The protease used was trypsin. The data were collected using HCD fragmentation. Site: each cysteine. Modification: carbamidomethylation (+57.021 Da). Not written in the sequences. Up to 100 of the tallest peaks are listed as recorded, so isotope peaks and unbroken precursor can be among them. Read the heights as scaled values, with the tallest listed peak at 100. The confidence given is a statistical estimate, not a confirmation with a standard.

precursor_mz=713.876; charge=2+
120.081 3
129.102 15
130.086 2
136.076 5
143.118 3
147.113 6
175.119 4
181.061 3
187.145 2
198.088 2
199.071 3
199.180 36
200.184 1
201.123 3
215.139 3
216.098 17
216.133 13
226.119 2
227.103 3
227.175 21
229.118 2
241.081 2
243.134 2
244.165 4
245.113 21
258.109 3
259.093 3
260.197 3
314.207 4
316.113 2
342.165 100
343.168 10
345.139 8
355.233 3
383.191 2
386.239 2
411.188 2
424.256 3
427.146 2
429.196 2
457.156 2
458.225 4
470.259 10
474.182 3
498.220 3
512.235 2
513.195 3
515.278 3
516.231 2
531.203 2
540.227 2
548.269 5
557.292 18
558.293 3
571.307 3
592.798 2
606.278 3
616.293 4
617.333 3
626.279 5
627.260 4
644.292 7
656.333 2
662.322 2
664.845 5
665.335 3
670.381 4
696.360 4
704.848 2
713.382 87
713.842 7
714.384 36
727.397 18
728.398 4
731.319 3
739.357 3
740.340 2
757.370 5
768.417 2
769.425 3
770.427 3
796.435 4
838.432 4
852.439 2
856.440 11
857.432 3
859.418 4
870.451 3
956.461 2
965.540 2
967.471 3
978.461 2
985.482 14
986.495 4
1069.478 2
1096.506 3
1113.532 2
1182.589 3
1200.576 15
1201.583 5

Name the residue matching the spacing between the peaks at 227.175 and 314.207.
Difference 87.032, in line with serine (S) (residue mass 87.032).

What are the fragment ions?
245.113 -> y2 +PE | 342.165 -> y3 +P | 470.259 -> y4 +K | 557.292 -> y5 +S | 670.381 -> y6 +I | 727.397 -> y7 +G | 856.440 -> y8 +E | 985.482 -> y9 +E | 1113.532 -> y10 +Q | 1200.576 -> y11 +S | 227.175 -> b2 +LL | 314.207 -> b3 +S | 571.307 -> b5 +QE | 757.370 -> b7 +EG | 870.451 -> b8 +I | 227.103 -> y2-18 | 838.432 -> y8-18 | 967.471 -> y9-18 | 1096.506 -> y10-17 | 548.269 -> y10-18^2 | 424.256 -> b4-18 | 739.357 -> b7-18 | 740.340 -> b7-17 | 852.439 -> b8-18 | 199.180 -> a2 | 198.088 -> int SQ-18 | 201.123 -> int LS | 216.098 -> int SQ | 216.133 -> int SK | 241.081 -> int EE-18 | 258.109 -> int QE | 259.093 -> int EE | 316.113 -> int EEG | 345.139 -> int SQE | 386.239 -> int GISK | 429.196 -> int EEGI | 458.225 -> int LSQE | 474.182 -> int SQEE | 200.184 -> a2 13C | 343.168 -> y3 13C | 558.293 -> y5 13C | 728.398 -> y7 13C | 1201.583 -> y11 13C

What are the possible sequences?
{"LLSQEEGISKPPE": 0.99}